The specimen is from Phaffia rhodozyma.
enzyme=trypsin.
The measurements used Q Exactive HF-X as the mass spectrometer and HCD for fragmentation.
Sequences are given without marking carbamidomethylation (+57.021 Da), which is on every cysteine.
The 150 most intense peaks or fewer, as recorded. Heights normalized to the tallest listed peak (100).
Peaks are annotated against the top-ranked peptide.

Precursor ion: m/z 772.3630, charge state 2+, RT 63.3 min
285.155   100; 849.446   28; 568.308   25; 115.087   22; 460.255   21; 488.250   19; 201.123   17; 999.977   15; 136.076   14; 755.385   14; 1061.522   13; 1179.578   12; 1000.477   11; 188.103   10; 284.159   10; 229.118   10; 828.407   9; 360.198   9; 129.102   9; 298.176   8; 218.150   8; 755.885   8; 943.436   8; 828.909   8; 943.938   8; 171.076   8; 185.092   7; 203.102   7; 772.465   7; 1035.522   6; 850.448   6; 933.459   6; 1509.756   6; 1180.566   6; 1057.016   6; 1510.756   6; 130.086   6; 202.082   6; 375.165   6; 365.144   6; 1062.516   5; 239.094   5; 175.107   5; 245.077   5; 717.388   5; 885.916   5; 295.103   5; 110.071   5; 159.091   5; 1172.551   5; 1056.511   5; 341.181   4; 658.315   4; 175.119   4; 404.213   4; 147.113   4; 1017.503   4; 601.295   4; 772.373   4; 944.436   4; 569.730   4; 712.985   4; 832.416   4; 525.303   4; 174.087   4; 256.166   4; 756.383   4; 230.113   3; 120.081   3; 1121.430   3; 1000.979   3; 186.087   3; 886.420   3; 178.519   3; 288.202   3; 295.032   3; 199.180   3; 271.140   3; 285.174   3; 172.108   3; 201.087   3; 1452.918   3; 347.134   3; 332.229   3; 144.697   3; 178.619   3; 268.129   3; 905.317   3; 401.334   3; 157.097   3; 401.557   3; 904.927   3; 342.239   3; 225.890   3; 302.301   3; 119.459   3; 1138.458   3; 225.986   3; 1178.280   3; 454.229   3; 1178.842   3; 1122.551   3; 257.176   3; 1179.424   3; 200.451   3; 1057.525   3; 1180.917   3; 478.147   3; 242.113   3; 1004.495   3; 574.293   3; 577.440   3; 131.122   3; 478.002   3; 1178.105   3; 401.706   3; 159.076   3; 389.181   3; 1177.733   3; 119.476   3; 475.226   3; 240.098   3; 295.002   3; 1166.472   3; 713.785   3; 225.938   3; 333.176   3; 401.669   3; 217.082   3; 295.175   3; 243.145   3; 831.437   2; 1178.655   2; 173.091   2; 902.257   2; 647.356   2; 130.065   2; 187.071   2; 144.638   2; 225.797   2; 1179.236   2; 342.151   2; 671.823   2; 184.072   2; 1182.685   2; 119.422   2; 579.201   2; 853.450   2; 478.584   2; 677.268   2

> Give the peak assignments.
849.446 is y8, 136.076 is imm(Y), 1179.578 is y11, 129.102 is y1-18, 1035.522 is y9, 850.448 is y8 iso1, 130.086 is y1-17, 202.082 is b2, 365.144 is b3, 159.091 is imm(W), 147.113 is y1, 832.416 is y8-17, 174.087 is a2, 120.081 is imm(F), 347.134 is b3-18, 332.229 is y3, 1122.551 is y10, 831.437 is y8-18, 647.356 is y6-18, 671.823 is y12^2, 184.072 is b2-18, 677.268 is b6-18

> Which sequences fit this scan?
NSYGSWPSFGEGKK
Conf.: 0.99

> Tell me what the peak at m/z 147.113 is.
Assignment for m/z 147.113: y1, i.e. the last residue (K), charge 1+.

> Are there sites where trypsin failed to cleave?
Yes: after K13 (1 in all).

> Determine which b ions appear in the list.
b2 and b3.